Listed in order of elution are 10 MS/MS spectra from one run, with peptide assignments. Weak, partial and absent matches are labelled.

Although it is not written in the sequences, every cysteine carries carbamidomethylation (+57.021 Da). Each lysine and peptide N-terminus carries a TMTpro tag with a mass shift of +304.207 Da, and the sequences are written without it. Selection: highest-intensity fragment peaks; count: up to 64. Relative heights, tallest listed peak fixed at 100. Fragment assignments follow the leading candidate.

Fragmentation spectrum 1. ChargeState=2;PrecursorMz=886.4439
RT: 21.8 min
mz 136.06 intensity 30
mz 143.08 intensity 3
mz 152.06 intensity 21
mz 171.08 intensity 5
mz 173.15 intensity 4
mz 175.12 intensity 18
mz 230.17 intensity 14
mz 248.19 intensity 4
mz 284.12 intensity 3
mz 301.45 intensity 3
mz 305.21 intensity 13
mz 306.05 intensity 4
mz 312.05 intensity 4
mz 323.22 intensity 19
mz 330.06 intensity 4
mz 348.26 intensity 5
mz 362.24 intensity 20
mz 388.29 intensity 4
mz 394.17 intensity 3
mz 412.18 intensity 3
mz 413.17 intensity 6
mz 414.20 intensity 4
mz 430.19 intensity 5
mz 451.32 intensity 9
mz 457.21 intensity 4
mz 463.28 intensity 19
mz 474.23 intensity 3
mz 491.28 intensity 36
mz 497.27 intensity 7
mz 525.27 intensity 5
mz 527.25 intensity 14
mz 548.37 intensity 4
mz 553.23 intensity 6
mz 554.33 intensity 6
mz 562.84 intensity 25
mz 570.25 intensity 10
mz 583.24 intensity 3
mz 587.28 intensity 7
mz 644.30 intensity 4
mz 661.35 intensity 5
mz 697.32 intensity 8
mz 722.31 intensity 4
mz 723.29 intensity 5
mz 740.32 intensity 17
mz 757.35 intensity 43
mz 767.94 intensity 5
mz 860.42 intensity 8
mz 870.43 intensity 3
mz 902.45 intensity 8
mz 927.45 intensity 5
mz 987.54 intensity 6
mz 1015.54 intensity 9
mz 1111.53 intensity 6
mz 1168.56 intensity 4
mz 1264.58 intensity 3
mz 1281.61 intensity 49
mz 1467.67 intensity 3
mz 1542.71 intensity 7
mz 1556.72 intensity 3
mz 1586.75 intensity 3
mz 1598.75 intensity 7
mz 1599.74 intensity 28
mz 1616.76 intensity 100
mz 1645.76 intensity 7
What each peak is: y13 = 1281.61 | y7 = 757.35 | b2 = 491.28 | b1 = 362.24 | a2 = 463.28 | y1 = 175.12 | y7-NH3 = 740.32 | intact tag = 305.21 | y5-NH3 = 570.25 | b8 = 1015.54 | y14-NH3++ = 697.32 | b7 = 902.45 | y5 = 587.28 | internal P[+15.9949]P[+15.9949]GE = 413.17 | y11 = 1111.53 | a8 = 987.54 | internal P[+15.9949]GPSGL = 525.27 | y9 = 927.45 | b4 = 661.35 | y4-NH3 = 457.21 | y12 = 1168.56 | y6 = 644.30 | internal P[+15.9949]GP[+15.9949]P[+15.9949]GE = 583.24 | y13-NH3 = 1264.58 | internal P[+15.9949]GPSG = 412.18 | internal P[+15.9949]GP[+15.9949] = 284.12 | y4 = 474.23 | y8 = 870.43
Top candidate: GEP[+15.9949]GPSGLP[+15.9949]GP[+15.9949]P[+15.9949]GER [75%]

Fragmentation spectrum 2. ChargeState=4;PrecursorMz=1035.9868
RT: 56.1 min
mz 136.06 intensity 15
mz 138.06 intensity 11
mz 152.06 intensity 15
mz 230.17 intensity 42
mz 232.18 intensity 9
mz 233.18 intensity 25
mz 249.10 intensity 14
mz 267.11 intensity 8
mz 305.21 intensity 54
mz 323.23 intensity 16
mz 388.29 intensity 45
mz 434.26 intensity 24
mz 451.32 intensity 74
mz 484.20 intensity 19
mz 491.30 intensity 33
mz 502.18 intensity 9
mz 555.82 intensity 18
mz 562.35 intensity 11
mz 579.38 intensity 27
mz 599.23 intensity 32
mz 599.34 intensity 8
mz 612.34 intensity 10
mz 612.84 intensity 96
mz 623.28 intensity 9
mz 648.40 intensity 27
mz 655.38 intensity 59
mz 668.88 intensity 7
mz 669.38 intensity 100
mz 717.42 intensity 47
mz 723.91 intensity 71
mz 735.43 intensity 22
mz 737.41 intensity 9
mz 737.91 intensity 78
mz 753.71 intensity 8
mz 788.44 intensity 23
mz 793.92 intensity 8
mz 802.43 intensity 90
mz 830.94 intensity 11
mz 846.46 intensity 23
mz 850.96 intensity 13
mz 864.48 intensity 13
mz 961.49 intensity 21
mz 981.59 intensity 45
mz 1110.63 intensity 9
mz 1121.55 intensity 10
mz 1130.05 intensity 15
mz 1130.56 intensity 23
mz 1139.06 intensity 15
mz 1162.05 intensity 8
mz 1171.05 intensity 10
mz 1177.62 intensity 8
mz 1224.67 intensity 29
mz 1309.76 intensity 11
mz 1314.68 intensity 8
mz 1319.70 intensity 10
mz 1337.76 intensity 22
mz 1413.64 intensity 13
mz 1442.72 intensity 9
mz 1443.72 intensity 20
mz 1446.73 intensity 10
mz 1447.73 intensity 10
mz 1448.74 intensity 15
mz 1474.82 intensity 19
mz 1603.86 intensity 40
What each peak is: b6++ = 669.38 | b5++ = 612.84 | b8++ = 802.43 | b7++ = 737.91 | y1 = 451.32 | intact tag = 305.21 | b3 = 981.59 | b8 = 1603.86 | b3++ = 491.30 | internal PPSSDD = 599.23 | b5 = 1224.67 | y3-H3PO4 = 648.40 | y2 = 579.38 | b1 = 434.26 | y4-H3PO4 = 735.43 | b6 = 1337.76 | internal PPSSD = 484.20 | b7 = 1474.82 | b4++ = 555.82 | internal HE-H2O = 249.10 | y5-H3PO4 = 864.48 | b9++ = 850.96 | y2-NH3 = 562.35 | a6 = 1309.76 | internal PSSDD = 502.18 | b4 = 1110.63 | internal HE = 267.11 | b8-NH3++ = 793.92
Top candidate: EKDENLHEPPSSDDM[+15.9949]KS[+79.9663]DDESS[+79.9663]QK isolated at M+1 [30%]; else EKDENLHEPPSS[+79.9663]DDM[+15.9949]KSDDESS[+79.9663]QK isolated at M+1 [30%]; else EKDENLHEPPS[+79.9663]SDDM[+15.9949]KSDDESS[+79.9663]QK isolated at M+1 [30%]
Same sequence; the site is what is uncertain.
Protein: Transcription factor 12 (Tcf12, Q61286)

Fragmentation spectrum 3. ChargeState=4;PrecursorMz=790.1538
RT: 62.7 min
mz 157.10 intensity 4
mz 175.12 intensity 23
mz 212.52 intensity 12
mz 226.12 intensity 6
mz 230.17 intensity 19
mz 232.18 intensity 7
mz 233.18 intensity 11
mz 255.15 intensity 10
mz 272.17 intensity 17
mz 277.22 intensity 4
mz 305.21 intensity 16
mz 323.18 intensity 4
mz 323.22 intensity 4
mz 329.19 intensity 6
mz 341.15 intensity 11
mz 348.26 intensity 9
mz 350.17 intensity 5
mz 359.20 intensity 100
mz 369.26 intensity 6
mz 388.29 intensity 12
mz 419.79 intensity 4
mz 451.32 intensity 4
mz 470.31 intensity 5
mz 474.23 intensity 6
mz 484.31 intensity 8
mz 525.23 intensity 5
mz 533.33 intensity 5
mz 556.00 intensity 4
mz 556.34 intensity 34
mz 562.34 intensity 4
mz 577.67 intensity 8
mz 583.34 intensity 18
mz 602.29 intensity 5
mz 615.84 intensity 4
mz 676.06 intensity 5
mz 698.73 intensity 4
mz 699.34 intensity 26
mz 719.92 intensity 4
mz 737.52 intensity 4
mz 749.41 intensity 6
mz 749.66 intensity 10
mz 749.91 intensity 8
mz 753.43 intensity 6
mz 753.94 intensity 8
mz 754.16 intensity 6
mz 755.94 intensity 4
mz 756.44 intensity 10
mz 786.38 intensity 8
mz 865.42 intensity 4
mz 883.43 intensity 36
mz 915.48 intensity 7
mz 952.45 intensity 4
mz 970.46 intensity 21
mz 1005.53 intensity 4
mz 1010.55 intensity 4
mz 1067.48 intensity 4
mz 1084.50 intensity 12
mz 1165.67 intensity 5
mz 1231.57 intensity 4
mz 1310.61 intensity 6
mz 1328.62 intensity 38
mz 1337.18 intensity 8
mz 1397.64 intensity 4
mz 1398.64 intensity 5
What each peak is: y3 = 359.20 | y12 = 1328.62 | y8 = 883.43 | y6 = 699.34 | y1 = 175.12 | y9 = 970.46 | y2 = 272.17 | intact tag = 305.21 | y10 = 1084.50 | internal PQD = 341.15 | y2-NH3 = 255.15 | b3++ = 484.31 | y7 = 786.38 | y14-H3PO4++ = 915.48 | b1++ = 369.26 | internal PQ = 226.12 | y12-H2O = 1310.61 | y4 = 474.23 | internal PSPQD = 525.23 | y5 = 602.29 | b5-CH4SO = 1165.67 | y6++ = 350.17 | y13-H3PO4 13C = 1398.64 | b1 = 737.52 | y10-NH3 = 1067.48 | y13-H3PO4 = 1397.64 | y8-H2O = 865.42 | y9-H2O = 952.45 | b2++ = 419.79 | y11 = 1231.57
Top candidate: KTEM[+15.9949]DKS[+79.9663]PFNSPSPQDSPR isolated at M+1 [99%]
Elemental formula: C114[13C]21H218N29[15N]6O46PS; Bond coverage: 15 of 18; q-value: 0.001; Protein: Nuclear factor 1 C-type (Nfic, P70255); Stretches of unproven order: M4-S7

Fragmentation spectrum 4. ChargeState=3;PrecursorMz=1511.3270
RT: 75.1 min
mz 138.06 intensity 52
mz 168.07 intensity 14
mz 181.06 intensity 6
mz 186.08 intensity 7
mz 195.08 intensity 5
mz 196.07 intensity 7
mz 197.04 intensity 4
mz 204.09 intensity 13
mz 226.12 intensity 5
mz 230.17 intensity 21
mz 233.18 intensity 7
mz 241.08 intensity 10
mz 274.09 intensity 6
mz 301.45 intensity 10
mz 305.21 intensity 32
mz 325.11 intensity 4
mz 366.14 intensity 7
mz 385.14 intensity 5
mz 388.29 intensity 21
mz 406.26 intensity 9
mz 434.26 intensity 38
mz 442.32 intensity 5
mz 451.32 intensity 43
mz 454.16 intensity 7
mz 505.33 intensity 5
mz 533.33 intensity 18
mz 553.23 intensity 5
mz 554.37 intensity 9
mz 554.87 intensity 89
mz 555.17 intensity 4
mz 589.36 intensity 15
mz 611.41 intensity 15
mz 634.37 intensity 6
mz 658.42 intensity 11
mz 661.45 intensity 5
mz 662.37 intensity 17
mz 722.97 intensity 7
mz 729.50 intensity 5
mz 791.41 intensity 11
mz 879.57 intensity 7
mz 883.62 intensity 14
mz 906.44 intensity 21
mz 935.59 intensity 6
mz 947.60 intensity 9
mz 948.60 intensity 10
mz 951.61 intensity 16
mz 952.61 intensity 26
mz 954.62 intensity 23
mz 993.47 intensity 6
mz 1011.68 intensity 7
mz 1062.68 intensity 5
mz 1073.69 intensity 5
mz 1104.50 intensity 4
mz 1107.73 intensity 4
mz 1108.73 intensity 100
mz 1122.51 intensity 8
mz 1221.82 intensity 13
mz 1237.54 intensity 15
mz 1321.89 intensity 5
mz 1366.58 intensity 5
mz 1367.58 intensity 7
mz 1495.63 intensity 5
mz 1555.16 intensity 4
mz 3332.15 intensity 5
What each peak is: y4 = 1108.73 | y4++ = 554.87 | y1 = 451.32 | b1 = 434.26 | intact tag = 305.21 | b5 = 906.44 | b2 = 533.33 | b3 = 662.37 | y5++ = 611.41 | b8 = 1237.54 | y2 = 883.62 | y5 = 1221.82 | internal PQK = 658.42 | b4 = 791.41 | a1 = 406.26 | b7 = 1122.51 | y3 = 1011.68 | b9 13C = 1367.58 | b6 = 993.47 | a3 = 634.37 | a2 = 505.33 | b9 = 1366.58 | b10 = 1495.63 | internal PQ = 226.12 | y2++ = 442.32 | b7-H2O = 1104.50
Top candidate: EVEEDSEDEEM[+15.9949]S[+79.9663]EDEDDS[+79.9663]SGEEEVVIPQKK isolated at M+2 [40%]; else EVEEDSEDEEM[+15.9949]SEDEDDS[+79.9663]S[+79.9663]GEEEVVIPQKK isolated at M+2 [30%]; else EVEEDSEDEEM[+15.9949]S[+79.9663]EDEDDSS[+79.9663]GEEEVVIPQKK isolated at M+2 [30%]
Same sequence; the site is what is uncertain.
Protein: Nucleolin (Ncl, P09405)

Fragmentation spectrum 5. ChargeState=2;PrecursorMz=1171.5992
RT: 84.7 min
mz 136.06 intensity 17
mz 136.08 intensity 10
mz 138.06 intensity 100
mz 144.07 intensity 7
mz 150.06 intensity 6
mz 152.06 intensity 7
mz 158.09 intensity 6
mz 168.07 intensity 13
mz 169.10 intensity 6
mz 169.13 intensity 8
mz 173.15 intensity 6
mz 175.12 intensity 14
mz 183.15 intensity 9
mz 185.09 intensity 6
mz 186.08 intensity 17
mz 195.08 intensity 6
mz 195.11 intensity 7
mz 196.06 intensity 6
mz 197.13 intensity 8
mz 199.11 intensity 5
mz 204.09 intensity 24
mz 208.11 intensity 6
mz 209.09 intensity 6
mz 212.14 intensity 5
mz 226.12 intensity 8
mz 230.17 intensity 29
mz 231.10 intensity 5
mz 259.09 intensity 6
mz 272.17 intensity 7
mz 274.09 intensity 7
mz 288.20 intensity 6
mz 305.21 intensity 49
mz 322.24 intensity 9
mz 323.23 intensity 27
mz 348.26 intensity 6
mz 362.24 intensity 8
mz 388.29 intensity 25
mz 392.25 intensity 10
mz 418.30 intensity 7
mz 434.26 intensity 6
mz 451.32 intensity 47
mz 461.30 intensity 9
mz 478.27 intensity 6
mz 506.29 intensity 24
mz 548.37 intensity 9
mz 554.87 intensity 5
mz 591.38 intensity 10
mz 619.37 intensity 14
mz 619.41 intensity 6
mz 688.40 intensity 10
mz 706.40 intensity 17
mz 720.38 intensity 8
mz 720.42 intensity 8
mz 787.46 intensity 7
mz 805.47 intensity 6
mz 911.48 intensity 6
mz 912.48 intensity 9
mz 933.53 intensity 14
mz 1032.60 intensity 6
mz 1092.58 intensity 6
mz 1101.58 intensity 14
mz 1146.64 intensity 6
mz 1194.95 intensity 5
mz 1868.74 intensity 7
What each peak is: intact tag = 305.21 | b3 = 506.29 | b5 = 706.40 | b4 = 619.37 | b7 = 933.53 | a4 = 591.38 | b5-H2O = 688.40 | y5-H3PO4 13C = 912.48 | b1 = 362.24 | b6-H2O = 787.46 | b8 = 1032.60 | b6 = 805.47 | b9 = 1146.64 | y5-H3PO4 = 911.48
Top candidate: GGSISVQVNSVKFDS[+79.9663]E isolated at M+1 [80%]; else GGSISVQVNS[+79.9663]VKFDSE isolated at M+1 [5%]
Same sequence; the site is what is uncertain.
Protein: Nucleolar and coiled-body phosphoprotein 1 (Nolc1, E9Q5C9)

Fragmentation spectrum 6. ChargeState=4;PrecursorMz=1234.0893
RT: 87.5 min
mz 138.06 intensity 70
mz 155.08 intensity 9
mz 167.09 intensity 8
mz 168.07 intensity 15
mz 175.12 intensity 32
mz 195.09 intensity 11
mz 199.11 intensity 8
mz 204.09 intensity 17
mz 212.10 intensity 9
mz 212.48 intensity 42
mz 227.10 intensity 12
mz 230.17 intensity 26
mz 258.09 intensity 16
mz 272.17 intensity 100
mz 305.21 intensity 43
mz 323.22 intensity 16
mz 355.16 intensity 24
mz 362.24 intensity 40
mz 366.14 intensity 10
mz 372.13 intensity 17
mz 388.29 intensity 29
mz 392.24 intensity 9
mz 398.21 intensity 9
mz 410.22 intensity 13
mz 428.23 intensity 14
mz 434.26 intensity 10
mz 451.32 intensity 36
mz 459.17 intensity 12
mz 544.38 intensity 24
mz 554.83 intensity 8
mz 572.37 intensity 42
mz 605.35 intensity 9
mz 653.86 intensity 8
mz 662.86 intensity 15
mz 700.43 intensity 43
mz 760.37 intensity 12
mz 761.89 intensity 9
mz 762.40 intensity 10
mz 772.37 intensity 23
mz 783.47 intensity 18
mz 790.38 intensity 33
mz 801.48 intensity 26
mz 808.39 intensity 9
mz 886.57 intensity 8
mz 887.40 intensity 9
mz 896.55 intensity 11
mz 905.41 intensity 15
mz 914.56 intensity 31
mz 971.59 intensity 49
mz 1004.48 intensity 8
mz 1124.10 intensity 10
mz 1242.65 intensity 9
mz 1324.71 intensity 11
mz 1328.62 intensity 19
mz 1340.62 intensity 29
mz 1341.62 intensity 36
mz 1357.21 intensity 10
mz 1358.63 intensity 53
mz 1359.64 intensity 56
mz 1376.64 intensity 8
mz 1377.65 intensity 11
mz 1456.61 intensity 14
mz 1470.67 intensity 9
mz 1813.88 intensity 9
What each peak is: y2 = 272.17 | y12-H3PO4 13C = 1359.64 | y12-H3PO4 = 1358.63 | b7 = 971.59 | b4 = 700.43 | intact tag = 305.21 | b3 = 572.37 | b1 = 362.24 | y7-H3PO4 = 790.38 | y1 = 175.12 | b6 = 914.56 | b5 = 801.48 | internal QPE = 355.16 | a3 = 544.38 | b5-H2O = 783.47 | internal PCN = 372.13 | internal PC = 258.09 | y8-H3PO4 = 905.41 | b10++ = 662.86 | y12 = 1456.61 | y4-H3PO4 = 428.23 | internal PE = 227.10 | internal PCNS = 459.17 | b6-H2O = 896.55 | internal GH = 195.09 | b10 = 1324.71 | b12-H2O++ 13C = 762.40 | b9++ = 605.35 | b12-H2O++ = 761.89 | b15 = 1813.88 | b19-NH3++ = 1242.65 | internal GP = 155.08 | y9-H3PO4 = 1004.48 | internal GH-CO = 167.09 | b8++ = 554.83 | a6 = 886.57 | b10-H2O++ = 653.86 | internal PT = 199.11
Top candidate: GPIQTLGHTDESASDKGPTQM[+15.9949]PCNSLQPEQVDSFQSS[+79.9663]PR isolated at M+2 [55%]; else GPIQTLGHTDESASDKGPTQM[+15.9949]PCNSLQPEQVDSFQS[+79.9663]SPR isolated at M+2 [10%]; else GPIQTLGHTDESASDKGP[+15.9949]TQMPCNSLQPEQVDSFQSS[+79.9663]PR isolated at M+2 [10%]; else GPIQTLGHTDESASDKGPTQMP[+15.9949]CNSLQPEQVDSFQSS[+79.9663]PR isolated at M+2 [10%]
Same sequence; the site is what is uncertain.
Protein: Proliferation marker protein Ki-67 (Mki67, E9PVX6)

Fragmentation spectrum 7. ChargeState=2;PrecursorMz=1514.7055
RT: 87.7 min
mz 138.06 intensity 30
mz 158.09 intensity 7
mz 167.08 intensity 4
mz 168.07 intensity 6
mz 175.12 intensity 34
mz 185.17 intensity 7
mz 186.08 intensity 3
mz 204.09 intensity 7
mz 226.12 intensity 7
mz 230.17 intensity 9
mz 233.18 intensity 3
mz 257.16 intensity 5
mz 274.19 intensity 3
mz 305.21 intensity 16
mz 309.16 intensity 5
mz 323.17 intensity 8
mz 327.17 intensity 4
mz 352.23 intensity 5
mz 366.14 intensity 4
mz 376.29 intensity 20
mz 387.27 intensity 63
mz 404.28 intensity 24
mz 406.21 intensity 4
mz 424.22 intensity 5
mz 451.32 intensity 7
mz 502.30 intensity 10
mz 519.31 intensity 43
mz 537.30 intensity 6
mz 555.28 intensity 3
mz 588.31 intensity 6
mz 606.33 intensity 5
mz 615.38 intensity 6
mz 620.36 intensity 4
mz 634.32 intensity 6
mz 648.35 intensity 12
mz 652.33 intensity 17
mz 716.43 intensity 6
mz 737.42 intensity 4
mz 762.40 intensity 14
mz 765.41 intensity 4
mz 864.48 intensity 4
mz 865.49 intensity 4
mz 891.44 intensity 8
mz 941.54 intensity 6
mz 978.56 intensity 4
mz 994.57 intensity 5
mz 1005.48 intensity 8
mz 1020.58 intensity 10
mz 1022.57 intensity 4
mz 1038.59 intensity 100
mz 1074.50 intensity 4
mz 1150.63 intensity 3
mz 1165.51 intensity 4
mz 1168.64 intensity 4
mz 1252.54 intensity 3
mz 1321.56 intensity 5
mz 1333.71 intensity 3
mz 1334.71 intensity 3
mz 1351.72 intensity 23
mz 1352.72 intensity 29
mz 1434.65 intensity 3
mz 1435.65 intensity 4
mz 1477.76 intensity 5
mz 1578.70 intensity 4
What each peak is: y9 = 1038.59 | y3 = 387.27 | b2 = 519.31 | y1 = 175.12 | y12 13C = 1352.72 | b1 = 404.28 | y12 = 1351.72 | a1 = 376.29 | internal PPQTLD = 652.33 | intact tag = 305.21 | b4 = 762.40 | b3 = 648.35 | y9-H2O = 1020.58 | y4 = 502.30 | b5 = 891.44 | internal PPQ = 323.17 | b6 = 1005.48 | internal PQ = 226.12 | y1-NH3 = 158.09 | y8 = 941.54 | internal PPQTL = 537.30 | y6 = 716.43 | y5 = 615.38 | b9-H2O = 1321.56 | internal PQT-H2O = 309.16 | y2-NH3 = 257.16 | y14-H3PO4 = 1477.76 | internal PPQT = 424.22 | b7 = 1165.51 | internal PQT = 327.17 | b10-H2O 13C = 1435.65 | a3 = 620.36 | b12-H3PO4 = 1578.70 | y12-NH3 = 1334.71 | y12-H2O = 1333.71 | internal PQTLD = 555.28 | y2 = 274.19 | b10-H2O = 1434.65 | b8 = 1252.54
Top candidate: VDENENCSSLGS[+79.9663]PSEPPQTLDLVR isolated at M+1 [95%]; else VDENENCSS[+79.9663]LGSPSEPPQTLDLVR isolated at M+1 [5%]
Same sequence; the site is what is uncertain.
Elemental formula: C116[13C]7H201N32[15N]2O50PS; Bond coverage: 17 of 23; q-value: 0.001; Protein: Regulation of nuclear pre-mRNA domain-containing protein 1A (Rprd1a, Q8VDS4); Stretches of unproven order: S9-S12, P13-E15, P17-Q18

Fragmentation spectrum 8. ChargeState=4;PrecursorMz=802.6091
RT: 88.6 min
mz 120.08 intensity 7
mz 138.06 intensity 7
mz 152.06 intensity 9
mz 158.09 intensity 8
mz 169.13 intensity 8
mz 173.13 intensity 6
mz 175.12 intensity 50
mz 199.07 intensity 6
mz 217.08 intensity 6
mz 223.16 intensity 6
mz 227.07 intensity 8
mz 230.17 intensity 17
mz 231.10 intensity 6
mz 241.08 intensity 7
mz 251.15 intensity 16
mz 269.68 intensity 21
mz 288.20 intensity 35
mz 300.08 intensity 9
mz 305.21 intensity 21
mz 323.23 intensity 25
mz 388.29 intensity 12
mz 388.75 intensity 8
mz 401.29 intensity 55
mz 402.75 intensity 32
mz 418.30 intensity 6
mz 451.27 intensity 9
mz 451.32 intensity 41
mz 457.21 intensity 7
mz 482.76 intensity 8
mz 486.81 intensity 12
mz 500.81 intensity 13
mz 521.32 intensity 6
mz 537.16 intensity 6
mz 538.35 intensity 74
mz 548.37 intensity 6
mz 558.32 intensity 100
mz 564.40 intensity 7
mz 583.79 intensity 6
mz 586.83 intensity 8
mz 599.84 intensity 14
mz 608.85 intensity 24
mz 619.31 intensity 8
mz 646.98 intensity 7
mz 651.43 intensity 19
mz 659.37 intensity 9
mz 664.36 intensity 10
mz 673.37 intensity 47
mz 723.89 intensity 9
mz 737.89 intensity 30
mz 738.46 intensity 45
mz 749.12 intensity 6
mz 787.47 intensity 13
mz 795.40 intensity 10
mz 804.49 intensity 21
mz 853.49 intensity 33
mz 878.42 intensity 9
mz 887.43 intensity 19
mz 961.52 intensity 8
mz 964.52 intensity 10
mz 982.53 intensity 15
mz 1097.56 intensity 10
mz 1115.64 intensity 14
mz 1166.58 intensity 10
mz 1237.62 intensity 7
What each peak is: b7++ = 558.32 | y4 = 538.35 | y3 = 401.29 | y1 = 175.12 | b9++ = 673.37 | y6 = 738.46 | y2 = 288.20 | y7 = 853.49 | b4++ = 402.75 | b10++ = 737.89 | b8++ = 608.85 | intact tag = 305.21 | y4++ = 269.68 | b4 = 804.49 | y5 = 651.43 | b13-H3PO4++ = 887.43 | internal LH = 251.15 | y8 = 982.53 | b7 = 1115.64 | b8-H2O++ = 599.84 | b6++ = 500.81 | b4-NH3 = 787.47 | b9-H2O++ = 664.36 | y10-H3PO4 = 1166.58 | y8-H2O = 964.52 | b11++ = 795.40 | y9 = 1097.56 | b5++ = 451.27 | y8-H2O++ = 482.76 | y11-H3PO4++ = 619.31 | y1-NH3 = 158.09 | y11-H3PO4 = 1237.62 | internal DT-H2O = 199.07 | y4-NH3 = 521.32 | internal LH-CO = 223.16 | y10-H3PO4++ = 583.79 | internal DT = 217.08 | internal TE = 231.10
Top candidate: RTLEPVDTEEDS[+79.9663]DAS[+79.9663]DEDSLHLLR isolated at M+1 [98%]
Elemental formula: C120[13C]7H207N33[15N]2O57P2; Bond coverage: 17 of 23; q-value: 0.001; Protein: Periodic tryptophan protein 2 homolog (Pwp2, Q8BU03); Stretches of unproven order: R1-E4, S12-S15

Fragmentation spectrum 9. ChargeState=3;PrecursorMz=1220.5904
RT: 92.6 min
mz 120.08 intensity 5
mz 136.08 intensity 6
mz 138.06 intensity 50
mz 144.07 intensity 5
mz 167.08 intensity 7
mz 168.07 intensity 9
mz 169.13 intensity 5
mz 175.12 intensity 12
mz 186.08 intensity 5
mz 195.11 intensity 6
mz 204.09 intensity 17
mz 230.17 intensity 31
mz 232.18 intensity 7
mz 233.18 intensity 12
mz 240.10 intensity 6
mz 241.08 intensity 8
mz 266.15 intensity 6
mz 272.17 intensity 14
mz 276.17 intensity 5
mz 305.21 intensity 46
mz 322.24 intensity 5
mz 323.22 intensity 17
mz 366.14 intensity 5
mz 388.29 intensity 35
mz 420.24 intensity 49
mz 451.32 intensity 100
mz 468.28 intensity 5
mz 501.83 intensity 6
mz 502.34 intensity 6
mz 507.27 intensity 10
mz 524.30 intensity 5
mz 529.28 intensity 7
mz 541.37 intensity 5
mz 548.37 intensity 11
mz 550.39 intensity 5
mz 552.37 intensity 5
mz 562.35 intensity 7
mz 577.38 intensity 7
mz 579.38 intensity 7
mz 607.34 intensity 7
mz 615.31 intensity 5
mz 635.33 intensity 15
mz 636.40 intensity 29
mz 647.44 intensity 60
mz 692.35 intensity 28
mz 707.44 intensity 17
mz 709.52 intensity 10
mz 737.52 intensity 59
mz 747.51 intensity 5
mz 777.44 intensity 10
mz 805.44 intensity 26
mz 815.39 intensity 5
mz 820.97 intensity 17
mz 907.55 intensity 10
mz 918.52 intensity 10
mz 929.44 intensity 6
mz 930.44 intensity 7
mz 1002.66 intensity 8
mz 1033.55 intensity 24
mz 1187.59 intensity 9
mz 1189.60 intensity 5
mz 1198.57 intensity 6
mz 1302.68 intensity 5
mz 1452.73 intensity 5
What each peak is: y1 = 451.32 | b1 = 420.24 | intact tag = 305.21 | y3 = 636.40 | b4 = 692.35 | b5 = 805.44 | b7 = 1033.55 | y4 = 707.44 | b3 = 635.33 | b6 = 918.52 | y6 = 907.55 | b2 = 507.27 | a5 = 777.44 | a3 = 607.34 | y2 = 579.38 | y2-NH3 = 562.35 | b9-H3PO4 = 1189.60 | b10-H3PO4 = 1302.68
Top candidate: DSQGLLDS[+79.9663]SLMASGTASRSEDEESLAGQK isolated at M+2 [40%]; else DSQGLLDSS[+79.9663]LMASGTASRSEDEESLAGQK isolated at M+2 [30%]; else DSQGLLDSSLMAS[+79.9663]GTASRSEDEESLAGQK isolated at M+2 [5%]; else DSQGLLDSSLMASGTASRS[+79.9663]EDEESLAGQK isolated at M+2 [5%]
Same sequence; the site is what is uncertain.
Protein: Microspherule protein 1 (Mcrs1, Q99L90)

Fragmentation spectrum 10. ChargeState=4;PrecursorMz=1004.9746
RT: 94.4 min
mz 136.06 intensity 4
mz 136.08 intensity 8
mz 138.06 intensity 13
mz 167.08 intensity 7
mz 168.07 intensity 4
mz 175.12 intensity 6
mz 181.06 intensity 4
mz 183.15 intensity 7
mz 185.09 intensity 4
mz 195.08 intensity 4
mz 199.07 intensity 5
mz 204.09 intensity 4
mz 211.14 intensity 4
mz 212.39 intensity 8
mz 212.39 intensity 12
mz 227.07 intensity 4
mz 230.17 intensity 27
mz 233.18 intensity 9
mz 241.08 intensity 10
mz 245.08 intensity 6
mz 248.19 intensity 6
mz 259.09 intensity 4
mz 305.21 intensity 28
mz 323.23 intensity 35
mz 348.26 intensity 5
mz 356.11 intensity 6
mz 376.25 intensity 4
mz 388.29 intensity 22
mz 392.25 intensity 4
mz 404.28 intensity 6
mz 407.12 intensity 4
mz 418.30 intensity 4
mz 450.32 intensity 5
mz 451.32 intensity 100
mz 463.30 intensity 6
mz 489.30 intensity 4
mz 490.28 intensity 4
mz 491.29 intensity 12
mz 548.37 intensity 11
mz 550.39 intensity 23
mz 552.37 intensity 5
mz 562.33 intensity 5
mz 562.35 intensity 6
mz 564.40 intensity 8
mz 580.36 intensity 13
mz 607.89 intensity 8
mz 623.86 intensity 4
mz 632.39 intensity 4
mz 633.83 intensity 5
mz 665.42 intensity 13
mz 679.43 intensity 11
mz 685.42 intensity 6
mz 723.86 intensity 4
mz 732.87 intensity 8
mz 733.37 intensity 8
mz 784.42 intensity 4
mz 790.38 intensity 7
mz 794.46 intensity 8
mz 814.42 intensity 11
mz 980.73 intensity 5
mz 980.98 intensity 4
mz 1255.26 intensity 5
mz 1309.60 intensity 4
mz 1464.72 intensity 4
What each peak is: y1 = 451.32 | intact tag = 305.21 | y2 = 580.36 | b1 = 491.29 | b4 = 814.42 | y10-H3PO4++ 13C = 733.37 | y10-H3PO4++ = 732.87 | y11-H3PO4++ = 790.38 | y2-H2O = 562.35 | a1 = 463.30 | b2 = 562.33 | y8++ = 633.83 | y10-H3PO4 = 1464.72 | y5++ = 490.28 | b5++ = 623.86
Top candidate: WAHDKFSGEEGEIEDDES[+79.9663]GTENREEK isolated at M+1 [80%]; else WAHDKFSGEEGEIEDDESGT[+79.9663]ENREEK isolated at M+1 [10%]
Same sequence; the site is what is uncertain.
Protein: Thyroid hormone receptor-associated protein 3 (Thrap3, Q569Z6)

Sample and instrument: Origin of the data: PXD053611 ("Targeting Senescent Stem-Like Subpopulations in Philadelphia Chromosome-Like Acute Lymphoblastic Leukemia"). Sample: Mus musculus. Sample details: run type: fraction series; material: leukemia cells from xenograft; health: CRLF2-rearranged Ph-like B-cell acute lymphoblastic leukemia; treatment: ruxolitinib in vivo; extract: TiO2 phosphopeptide enrichment; mixed channels: ruxolitinib 0, 3, 7, 28, 56 days in two xenograft models; fraction: 20. Proteolytic enzyme: trypsin. These are HCD spectra acquired on Q Exactive HF.